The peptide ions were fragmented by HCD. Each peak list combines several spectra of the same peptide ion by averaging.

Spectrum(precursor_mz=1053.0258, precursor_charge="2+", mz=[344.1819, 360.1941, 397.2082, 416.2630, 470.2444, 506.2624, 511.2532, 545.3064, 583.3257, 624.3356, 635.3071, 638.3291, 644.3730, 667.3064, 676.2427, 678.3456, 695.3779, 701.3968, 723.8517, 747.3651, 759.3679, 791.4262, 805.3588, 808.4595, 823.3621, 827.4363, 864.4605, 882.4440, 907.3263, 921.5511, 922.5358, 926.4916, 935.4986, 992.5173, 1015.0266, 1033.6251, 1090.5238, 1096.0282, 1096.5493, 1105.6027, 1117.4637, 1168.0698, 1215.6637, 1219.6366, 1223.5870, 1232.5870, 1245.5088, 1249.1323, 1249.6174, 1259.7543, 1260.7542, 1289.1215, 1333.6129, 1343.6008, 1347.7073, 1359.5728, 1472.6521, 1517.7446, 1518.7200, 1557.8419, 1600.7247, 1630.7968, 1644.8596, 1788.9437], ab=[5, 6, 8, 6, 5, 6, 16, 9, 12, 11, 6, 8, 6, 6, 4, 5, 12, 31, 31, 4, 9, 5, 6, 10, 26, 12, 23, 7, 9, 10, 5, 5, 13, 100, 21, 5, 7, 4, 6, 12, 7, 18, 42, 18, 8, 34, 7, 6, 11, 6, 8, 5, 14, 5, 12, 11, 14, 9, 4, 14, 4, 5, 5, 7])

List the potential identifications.
GC[+57.0215]VGSSPIQNIGAYGVELQR
Probability correct: 0.99
Could also be: none

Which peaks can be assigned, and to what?
y3 at 416.2630, y4 at 545.3064, y5 at 644.3730, y6 at 701.3968, y7 at 864.4605, y8 at 935.4986, y9 at 992.5173, y10 at 1105.6027, y11 at 1219.6366, y12 at 1347.7073, y14 at 1557.8419, y17 at 1788.9437, b13-H2O at 1223.5870